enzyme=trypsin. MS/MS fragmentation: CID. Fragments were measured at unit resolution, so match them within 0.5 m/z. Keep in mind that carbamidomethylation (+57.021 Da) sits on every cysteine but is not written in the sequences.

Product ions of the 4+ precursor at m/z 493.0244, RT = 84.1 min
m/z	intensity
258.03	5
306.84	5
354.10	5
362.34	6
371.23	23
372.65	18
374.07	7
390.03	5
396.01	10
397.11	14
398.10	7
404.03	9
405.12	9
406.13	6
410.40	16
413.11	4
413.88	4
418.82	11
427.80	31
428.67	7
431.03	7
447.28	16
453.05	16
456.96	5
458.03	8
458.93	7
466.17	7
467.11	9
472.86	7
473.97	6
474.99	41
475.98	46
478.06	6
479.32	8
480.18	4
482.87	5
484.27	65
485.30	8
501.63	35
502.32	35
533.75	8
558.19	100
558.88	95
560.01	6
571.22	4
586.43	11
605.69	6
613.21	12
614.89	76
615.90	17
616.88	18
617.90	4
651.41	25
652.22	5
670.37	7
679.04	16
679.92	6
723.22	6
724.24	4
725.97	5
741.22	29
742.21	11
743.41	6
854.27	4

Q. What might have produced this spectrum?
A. QEIIEQLLSNIFHKEK [firm, 99%]

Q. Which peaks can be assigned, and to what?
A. {"354.10": "b3-NH3", "371.23": "b3", "372.65": "y9+++", "404.03": "y3", "410.40": "y10+++", "453.05": "y11+++", "467.11": "b4-NH3", "484.27": "b4 or b8++", "501.63": "y8++", "533.75": "y13+++", "558.19": "y9++", "613.21": "b5", "614.89": "y10++", "679.04": "y11++", "741.22": "b6", "742.21": "b6 isotope", "854.27": "b7"}

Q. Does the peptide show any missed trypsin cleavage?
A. missed=1; after K14.

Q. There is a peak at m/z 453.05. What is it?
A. Identity of m/z 453.05: y11+++ - the last 11 residues (QLLSNIFHKEK), charge 3+.